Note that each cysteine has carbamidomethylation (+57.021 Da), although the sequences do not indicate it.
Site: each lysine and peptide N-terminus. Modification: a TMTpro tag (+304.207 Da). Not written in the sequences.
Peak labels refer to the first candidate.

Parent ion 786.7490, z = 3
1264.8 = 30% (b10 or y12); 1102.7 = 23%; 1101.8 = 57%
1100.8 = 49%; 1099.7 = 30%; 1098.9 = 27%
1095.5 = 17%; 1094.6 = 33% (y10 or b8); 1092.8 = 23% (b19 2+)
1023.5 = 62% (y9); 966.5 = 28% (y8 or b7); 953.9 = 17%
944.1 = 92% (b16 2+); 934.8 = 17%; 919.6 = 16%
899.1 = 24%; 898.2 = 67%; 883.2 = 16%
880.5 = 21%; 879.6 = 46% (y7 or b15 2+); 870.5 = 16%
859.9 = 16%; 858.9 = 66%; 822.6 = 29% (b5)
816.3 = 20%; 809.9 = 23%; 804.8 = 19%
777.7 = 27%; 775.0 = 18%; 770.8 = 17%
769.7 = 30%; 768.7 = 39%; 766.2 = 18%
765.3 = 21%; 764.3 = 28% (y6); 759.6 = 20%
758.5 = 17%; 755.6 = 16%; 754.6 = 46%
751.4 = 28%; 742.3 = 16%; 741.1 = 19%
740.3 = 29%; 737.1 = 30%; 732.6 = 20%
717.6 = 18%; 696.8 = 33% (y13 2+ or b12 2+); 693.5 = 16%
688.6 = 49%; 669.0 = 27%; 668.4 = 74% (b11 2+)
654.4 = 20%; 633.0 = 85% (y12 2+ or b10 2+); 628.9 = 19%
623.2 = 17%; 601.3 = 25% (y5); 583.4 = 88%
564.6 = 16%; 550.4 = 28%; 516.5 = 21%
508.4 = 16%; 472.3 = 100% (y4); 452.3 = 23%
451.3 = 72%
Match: VASLFSGQAVAGSDYEPVTR (confidence 99%)
Modified residues: only the fixed ones | Elemental formula: C98[13C]7H165N25[15N]2O34 | Calculated monoisotopic mass: 2357.2188 Da | Error: +2.7 ppm | Explained intensity: 33% | Bonds covered: 6 of 19 | From protein: Adhesion G-protein coupled receptor V1 (ADGRV1, Q8WXG9) | Protein positions: 2489-2508 | Precursor neutral mass: 2357.225 Da | Order not fixed by the main ion series: V1-F5, S6-A11, G12-D14, P17-T19

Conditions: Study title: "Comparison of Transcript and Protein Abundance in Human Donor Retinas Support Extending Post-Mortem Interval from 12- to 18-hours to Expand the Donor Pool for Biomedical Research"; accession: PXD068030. The biological material was derived from Homo sapiens. Sample conditions: material: retina (macular punch inferior to fovea); mixed in multiplex: post-mortem interval 12 h and 18 h, 7 donors; fraction: high pH fraction 30% acetonitrile. Proteins were proteolysed with trypsin. The spectra come from Orbitrap Eclipse, and fragmentation was by CID. Fragment tolerance: 0.5 m/z.